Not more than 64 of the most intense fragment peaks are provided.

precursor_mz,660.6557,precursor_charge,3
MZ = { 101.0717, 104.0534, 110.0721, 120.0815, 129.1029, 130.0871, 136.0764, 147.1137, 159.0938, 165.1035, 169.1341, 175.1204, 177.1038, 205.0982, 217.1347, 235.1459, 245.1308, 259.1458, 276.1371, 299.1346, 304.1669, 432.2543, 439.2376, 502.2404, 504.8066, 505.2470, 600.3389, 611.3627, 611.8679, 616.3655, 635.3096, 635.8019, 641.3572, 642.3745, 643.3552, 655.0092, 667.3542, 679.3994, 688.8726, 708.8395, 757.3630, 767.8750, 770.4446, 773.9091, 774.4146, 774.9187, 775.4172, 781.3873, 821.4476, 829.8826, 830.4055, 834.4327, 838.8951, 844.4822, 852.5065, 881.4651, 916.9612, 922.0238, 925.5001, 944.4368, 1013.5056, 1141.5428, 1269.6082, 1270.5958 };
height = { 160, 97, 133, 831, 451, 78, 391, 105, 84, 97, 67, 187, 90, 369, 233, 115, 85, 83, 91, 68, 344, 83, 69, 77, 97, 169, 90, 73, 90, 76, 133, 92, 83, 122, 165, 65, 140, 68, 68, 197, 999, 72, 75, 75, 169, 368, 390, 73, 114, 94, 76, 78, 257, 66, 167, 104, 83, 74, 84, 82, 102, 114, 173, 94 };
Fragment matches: 147.1137 [y(1)+ +K] | 667.3542 [y(5)+] | 881.4651 [y(7)+ +VD] | 1141.5428 [y(9)+ +EM] | 1269.6082 [y(11)+ +GA] | 635.3096 [y(11)++] | 708.8395 [y(12)++ +F] | 757.3630 [y(13)++ +P] | 838.8951 [y(14)++ +Y] | 205.0982 [b(2)+ +FG] | 304.1669 [b(3)+ +V] | 129.1029 [y(1)-H2O+] | 130.0871 [y(1)-NH3+] | 829.8826 [y(14)-H2O++] | 177.1038 [a(2)+] | 217.1347 [internal PF-CO] | 245.1308 [internal PF] | 276.1371 [internal FGA] | 104.0534 [M immonium] | 120.0815 [F immonium] | 136.0764 [Y immonium]
Match: FGVYPFGAEMVDRSNYK
How sure: high, 99%
Elemental formula: C91H130N22O26S
Theoretical neutral mass: 1978.9247 Da
Precursor mass error: +10.4 ppm
Matched intensity: 53%
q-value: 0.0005
Precursor neutral mass: 1978.945 Da
Residues whose order the peaks leave open: F1-G2, G7-A8, E9-M10, V11-D12, R13-Y16

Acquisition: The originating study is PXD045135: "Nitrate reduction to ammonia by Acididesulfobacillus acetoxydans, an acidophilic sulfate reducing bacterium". The material is from Acididesulfobacillus acetoxydans. Conditions of this sample: strain: DSM 29876; material: cells; medium: anoxic basal medium with glycerol and yeast extract; time: mid-exponential phase; treatment: sulfate as electron acceptor (20 mM sulfate). Cleaved with trypsin. Measured on Orbitrap Exploris 480 (HCD).